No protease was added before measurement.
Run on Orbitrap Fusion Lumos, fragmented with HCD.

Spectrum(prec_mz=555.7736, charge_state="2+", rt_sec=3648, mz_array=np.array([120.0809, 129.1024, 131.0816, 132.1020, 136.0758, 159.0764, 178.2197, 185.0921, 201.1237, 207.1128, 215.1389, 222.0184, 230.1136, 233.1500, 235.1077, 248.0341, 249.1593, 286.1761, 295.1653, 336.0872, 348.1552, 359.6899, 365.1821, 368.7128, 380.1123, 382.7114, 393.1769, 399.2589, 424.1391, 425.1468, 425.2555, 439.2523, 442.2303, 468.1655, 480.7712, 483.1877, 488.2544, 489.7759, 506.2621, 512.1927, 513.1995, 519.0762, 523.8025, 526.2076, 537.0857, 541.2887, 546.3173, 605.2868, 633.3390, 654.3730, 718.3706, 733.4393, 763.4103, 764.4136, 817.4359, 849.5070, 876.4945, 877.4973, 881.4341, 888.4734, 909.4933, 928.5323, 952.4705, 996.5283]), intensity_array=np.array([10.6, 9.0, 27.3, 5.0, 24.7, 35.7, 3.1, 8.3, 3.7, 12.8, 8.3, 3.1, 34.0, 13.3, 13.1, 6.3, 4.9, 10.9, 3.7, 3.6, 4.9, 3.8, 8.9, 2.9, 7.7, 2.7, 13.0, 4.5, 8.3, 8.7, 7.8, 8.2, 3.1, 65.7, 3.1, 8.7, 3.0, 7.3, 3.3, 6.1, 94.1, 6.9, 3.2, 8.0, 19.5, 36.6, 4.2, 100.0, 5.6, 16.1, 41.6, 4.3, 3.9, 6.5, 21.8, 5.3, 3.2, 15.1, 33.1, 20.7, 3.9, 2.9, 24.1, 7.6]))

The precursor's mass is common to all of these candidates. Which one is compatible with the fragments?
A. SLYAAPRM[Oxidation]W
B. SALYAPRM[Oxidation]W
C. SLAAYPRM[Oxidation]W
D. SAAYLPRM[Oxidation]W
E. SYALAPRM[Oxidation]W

Candidate D.

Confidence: confident
Ions assigned:
131.0816 a2+
136.0758 Y immonium
159.0764 b2+
230.1136 b3+
359.6899 y5++
365.1821 a4+
393.1769 b4+
488.2544 b5-H2O+
506.2621 b5+
541.2887 y4-CH4SO+
605.2868 y4+
654.3730 y5-CH4SO+
718.3706 y5+
817.4359 y6-CH4SO+
881.4341 y6+
888.4734 y7-CH4SO+
952.4705 y7+